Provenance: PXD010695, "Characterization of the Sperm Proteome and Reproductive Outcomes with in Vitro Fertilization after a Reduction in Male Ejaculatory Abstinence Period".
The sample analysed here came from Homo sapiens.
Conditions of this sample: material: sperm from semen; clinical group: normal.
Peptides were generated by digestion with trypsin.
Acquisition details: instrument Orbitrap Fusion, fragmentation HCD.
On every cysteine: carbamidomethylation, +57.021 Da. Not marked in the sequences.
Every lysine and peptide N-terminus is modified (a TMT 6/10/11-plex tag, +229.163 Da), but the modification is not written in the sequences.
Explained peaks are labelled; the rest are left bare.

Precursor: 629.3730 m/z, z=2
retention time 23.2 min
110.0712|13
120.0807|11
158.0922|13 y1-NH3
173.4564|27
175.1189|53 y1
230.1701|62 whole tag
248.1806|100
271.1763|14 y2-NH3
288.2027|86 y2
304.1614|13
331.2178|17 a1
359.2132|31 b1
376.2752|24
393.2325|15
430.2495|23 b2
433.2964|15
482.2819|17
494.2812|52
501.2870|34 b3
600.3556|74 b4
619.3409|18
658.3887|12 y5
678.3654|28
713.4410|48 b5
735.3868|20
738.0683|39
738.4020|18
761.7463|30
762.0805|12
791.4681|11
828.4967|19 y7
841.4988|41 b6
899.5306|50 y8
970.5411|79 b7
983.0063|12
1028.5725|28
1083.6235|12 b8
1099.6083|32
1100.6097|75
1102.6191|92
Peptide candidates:
1. EAAVLQEIR - 99%
PTMs: only the fixed ones | Formula: C52[13C]4H97N14[15N]O17 | Theoretical neutral mass: 1256.7291 Da | Matched intensity: 49% | Bond coverage: 8 of 8 | Protein: Interferon-inducible GTPase 5 (IRGC, Q6NXR0) | Protein's organism: Homo sapiens | Order not fixed by the main ion series: none